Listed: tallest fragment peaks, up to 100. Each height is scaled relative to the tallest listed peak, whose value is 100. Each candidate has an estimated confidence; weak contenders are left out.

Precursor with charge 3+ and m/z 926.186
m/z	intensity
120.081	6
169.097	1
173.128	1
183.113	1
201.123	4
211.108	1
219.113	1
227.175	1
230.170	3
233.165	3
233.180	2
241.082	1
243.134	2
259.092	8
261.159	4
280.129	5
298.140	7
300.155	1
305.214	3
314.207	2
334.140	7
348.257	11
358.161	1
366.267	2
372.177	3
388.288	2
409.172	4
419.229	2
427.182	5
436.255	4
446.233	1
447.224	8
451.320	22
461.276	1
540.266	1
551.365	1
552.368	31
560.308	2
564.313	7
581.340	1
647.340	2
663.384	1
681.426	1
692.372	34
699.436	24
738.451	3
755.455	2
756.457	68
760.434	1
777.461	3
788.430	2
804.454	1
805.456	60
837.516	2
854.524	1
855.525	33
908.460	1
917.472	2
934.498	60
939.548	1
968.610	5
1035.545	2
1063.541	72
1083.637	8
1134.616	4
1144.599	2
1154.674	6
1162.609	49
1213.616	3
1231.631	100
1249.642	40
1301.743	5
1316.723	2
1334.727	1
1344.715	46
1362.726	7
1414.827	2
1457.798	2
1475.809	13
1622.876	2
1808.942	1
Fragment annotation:
y1	451.320
y2	552.368
y3	699.436
y4	756.457
y5	855.525
y6	968.610
y7	1083.637
y8	1154.674
y9	1301.743
y10	1414.827
b1	436.255
b2	564.313
b3	692.372
b4	805.456
b5	934.498
b6	1063.541
b7	1162.609
b8	1249.642
b9	1362.726
b10	1475.809
b11	1622.876
b13	1808.942
y3-H2O	681.426
y4-H2O	738.451
y5-H2O	837.516
y11-H2O++	755.455
b4-NH3	788.430
b5-NH3	917.472
b7-H2O	1144.599
b8-H2O	1231.631
b9-H2O	1344.715
b10-H2O	1457.798
a4	777.461
a6	1035.545
a7	1134.616
a9	1334.727
int(SI-CO)	173.128
int(SI-H2O)	183.113
int(SI)	201.123
int(FA)	219.113
int(IL)	227.175
int(LF-CO)	233.165
int(EE-H2O)	241.082
int(IE)	243.134
int(EE)	259.092
int(LF)	261.159
int(ADI)	300.155
int(SIL)	314.207
int(FAD)	334.140
int(EEV)	358.161
int(IEE)	372.177
int(LFAD)	447.224
int(SILF)	461.276
imm F	120.081
cleaved tag	305.214
Plausible peptides:
1) (tmtpro)-MQQIEEVSILFADIVGFTK(tmtpro) (confidence 99%)
Molecular formula: C115[13C]14H208N24[15N]4O36S | Intensity explained: 92% | Cleavages seen: 18 of 18 | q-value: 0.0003

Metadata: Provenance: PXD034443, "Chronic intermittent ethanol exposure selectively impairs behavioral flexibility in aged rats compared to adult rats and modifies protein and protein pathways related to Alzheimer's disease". Sample organism: Rattus norvegicus. Proteins were cut into peptides with trypsin. Analysis was carried out on Q Exactive HF.